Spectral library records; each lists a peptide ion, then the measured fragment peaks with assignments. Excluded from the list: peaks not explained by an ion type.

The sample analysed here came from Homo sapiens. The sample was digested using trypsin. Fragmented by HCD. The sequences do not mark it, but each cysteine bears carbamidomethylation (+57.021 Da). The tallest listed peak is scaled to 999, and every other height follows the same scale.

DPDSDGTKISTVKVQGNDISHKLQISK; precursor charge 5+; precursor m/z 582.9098
110.072	135 (H immonium)
129.102	999 (y1-H2O)
130.086	161 (y1-NH3)
147.112	188 (y1)
185.092	637 (a2)
213.087	309 (b2)
234.145	253 (y2)
328.113	142 (b3)
347.228	149 (y3)
415.146	149 (b4)
427.267	216 (y7²⁺)
470.783	141 (y8²⁺)
527.325	521 (y9²⁺)
559.907	234 (y26⁵⁺)
560.104	382 (y26⁵⁺+i)
560.304	276 (y26⁵⁺+2i)
565.656	161 (y15³⁺)
588.372	289 (y5)
661.371	482 (y18³⁺)
670.370	152 (y12²⁺)
670.867	222 (y12²⁺+i)
699.069	145 (y19³⁺)
716.464	218 (y6)
725.892	212 (y13-NH3²⁺)
783.935	275 (y14²⁺)
940.562	172 (y8)
Probability: 99%